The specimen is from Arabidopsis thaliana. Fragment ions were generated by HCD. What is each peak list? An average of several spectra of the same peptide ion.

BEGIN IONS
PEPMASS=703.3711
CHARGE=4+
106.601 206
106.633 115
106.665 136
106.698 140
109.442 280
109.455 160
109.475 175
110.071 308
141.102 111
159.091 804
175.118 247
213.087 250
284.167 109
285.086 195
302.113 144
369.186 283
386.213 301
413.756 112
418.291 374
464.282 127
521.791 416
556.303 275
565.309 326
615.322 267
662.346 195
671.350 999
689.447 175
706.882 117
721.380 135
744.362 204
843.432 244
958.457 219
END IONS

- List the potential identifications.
  [iTRAQ8plex]-IVATHTDSPDVLIWDVETQPNR
ID confidence: almost certain
Alternatives: none found

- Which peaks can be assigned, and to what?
  imm H: 110.071
imm W: 159.091
y1+: 175.118
internal PD: 213.087
internal WD: 302.113
y3-NH3+: 369.186
y3+: 386.213
b5++: 413.756
b1+: 418.291
b6++: 464.282
b7++: 521.791
b8-H2O++: 556.303
b8++: 565.309
y5+: 615.322
b10-H2O++: 662.346
b10++: 671.350
b4+: 689.447
y6+: 744.362
y7+: 843.432
y8+: 958.457